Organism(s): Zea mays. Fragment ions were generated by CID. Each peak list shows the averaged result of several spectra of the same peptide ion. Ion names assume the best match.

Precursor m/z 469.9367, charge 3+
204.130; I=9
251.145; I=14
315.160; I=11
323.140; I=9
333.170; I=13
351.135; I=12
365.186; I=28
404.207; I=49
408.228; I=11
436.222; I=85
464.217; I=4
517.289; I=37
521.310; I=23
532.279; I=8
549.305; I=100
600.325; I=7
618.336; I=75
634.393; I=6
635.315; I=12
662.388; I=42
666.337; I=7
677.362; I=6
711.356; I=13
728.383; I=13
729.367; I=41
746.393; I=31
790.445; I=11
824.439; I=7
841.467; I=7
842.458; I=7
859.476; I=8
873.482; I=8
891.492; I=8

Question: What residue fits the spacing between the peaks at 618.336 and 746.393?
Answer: That is a gap of 128.057, so it matches glutamine (Q) (residue mass 128.059).

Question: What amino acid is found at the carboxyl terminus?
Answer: It is lysine (K).

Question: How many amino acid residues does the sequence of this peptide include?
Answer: Length: 13 residues.

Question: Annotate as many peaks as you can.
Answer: y2 +GK at 204.130, y3 +E at 333.170, y4 +A at 404.207, y5 +I at 517.289, y6 +T at 618.336, y7 +Q at 746.393, y8 +L at 859.476, b2 +IH at 251.145, b3 +N at 365.186, b4 +A at 436.222, b5 +I at 549.305, b6 +L at 662.388, b7 +Q at 790.445, b8 +T at 891.492, y3-H2O at 315.160, y6-H2O at 600.325, y7-H2O at 728.383, y7-NH3 at 729.367, y8-H2O at 841.467, b5-NH3 at 532.279, b8-H2O at 873.482, a4 at 408.228, a5 at 521.310, a6 at 634.393, internal-HNA at 323.140, y8-H2O iso1 at 842.458

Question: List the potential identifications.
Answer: IHNAILQTIAEGK
Certainty: 0.99

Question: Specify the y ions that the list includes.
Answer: y2, y3, y4, y5, y6, y7 and y8.

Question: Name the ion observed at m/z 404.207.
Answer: Identity of m/z 404.207: y4 - the last 4 residues (AEGK), charge 1+.

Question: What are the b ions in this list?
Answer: b2, b3, b4, b5, b6, b7 and b8.